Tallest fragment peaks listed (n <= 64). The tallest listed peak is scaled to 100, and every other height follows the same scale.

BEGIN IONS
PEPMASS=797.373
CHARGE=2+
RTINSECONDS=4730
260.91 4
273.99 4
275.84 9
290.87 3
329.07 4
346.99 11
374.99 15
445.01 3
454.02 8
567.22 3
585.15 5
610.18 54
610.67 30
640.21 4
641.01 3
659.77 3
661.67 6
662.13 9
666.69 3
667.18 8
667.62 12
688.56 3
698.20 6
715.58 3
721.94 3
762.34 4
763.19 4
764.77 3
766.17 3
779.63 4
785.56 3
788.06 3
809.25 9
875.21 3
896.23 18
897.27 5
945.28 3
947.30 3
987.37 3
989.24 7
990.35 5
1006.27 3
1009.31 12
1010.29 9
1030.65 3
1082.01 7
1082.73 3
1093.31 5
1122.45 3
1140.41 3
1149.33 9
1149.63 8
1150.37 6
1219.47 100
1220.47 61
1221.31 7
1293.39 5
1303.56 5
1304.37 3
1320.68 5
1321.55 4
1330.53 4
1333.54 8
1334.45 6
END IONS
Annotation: 273.99: y2 +VR; 809.25: y6; 896.23: y7 +S; 1009.31: y8 +L; 1122.45: y9 +L; 1219.47: y10 +P; 610.18: y10++; 659.77: y11++ +V; 275.84: b3 +SMG; 374.99: b4 +V; 585.15: b6 +PL; 698.20: b7 +L; 945.28: b9 +SC[+57.0215]; 454.02: b5-H2O; 567.22: b6-H2O; 346.99: a4; 897.27: y7 iso1; 1010.29: y8 iso1; 1220.47: y10 iso1
Leading candidate: SMGVPLLSC[+57.0215]EMDVR (prob. 0.50); else SMGVPILSC[+57.0215]EMDVR (prob. 0.50)
Neutral mass: 1592.731 Da

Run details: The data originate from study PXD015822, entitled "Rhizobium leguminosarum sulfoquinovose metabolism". Taxonomy: Rhizobium cf. leguminosarum. The sample: material: whole cell lysate; treatment: sulfoquinovose. The peptides result from digestion with trypsin. MS/MS on LTQ Orbitrap Elite, fragmentation by CID. MS2 resolution: low (0.5 m/z tolerance).